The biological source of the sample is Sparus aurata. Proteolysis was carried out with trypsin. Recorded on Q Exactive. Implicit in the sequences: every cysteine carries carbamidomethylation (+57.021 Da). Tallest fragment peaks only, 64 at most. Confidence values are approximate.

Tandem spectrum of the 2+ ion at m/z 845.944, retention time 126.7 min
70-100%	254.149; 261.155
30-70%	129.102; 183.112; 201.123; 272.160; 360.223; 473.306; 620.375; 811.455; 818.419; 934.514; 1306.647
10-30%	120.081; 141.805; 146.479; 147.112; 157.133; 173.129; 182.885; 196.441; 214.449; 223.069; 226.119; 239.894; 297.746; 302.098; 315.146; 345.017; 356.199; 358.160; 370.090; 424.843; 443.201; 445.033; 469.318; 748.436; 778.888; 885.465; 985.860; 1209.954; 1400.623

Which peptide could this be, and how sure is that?
LSALDEQWQFLVNK (confidence 0.99)

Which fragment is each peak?
120.081 (Imm-F), 129.102 (y1-H2O), 147.112 (y1), 173.129 (a2), 183.112 (b2-H2O), 201.123 (b2), 254.149 (b3-H2O), 261.155 (y2), 272.160 (b3), 315.146 (internal QW), 358.160 (internal LDE), 360.223 (y3), 443.201 (internal QWQ), 473.306 (y4), 620.375 (y5), 748.436 (y6), 934.514 (y7), 1306.647 (y10)

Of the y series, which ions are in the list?
y1, y2, y3, y4, y5, y6, y7 and y10.

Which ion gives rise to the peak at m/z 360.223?
m/z 360.223 is y3: the last 3 residues (VNK), charge 1+.

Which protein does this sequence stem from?
Spectrin alpha chain, non-erythrocytic 1 (SPTAN1, A0A671Y1K4), residues 1663 to 1676.